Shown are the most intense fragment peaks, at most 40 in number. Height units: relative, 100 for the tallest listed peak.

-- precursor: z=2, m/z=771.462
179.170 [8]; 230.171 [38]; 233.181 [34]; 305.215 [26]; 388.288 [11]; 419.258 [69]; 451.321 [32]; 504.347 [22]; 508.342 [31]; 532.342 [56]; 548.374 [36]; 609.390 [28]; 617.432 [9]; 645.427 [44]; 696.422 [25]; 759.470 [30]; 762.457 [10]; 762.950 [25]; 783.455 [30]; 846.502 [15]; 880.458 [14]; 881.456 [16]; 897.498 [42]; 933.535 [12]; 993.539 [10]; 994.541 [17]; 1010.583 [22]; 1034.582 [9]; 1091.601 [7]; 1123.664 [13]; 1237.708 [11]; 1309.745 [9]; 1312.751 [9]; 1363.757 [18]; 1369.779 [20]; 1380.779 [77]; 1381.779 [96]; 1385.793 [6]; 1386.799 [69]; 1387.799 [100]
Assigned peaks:
cleaved tag	305.22
b1	419.26
y1	451.32
a2	504.35
y2	508.34
b2	532.34
y3	609.39
a3	617.43
b3	645.43
y4	696.42
b4	759.47
precursor-H2O 2+	762.46
precursor-NH3 2+	762.95
y5	783.46
b5	846.50
y6	897.50
b6	933.54
y7	1010.58
b7	1034.58
b8	1091.60
y8	1123.66
Top candidate: (tmtpro)-NLLNSSTGK(tmtpro) (high)
Molecular formula: C54[13C]14H118N14[15N]4O21; Calculated mass: 1540.9070 Da; Intensity explained: 48%; Backbone bonds with an ion: 8 of 8; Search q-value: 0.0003; Source protein: Lysine-specific demethylase 3A (KDM3A, Q9Y4C1); Taxon: Homo sapiens; Residues the ladder does not order: none

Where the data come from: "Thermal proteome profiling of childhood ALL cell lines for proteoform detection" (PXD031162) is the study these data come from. The sample derives from Homo sapiens. Conditions of this sample: material: cells; health: childhood B cell precursor acute lymphoblastic leukemia; extract: soluble protein after heat treatment; fraction: 57. For digestion, trypsin was used. Instrument: Q Exactive HF, HCD.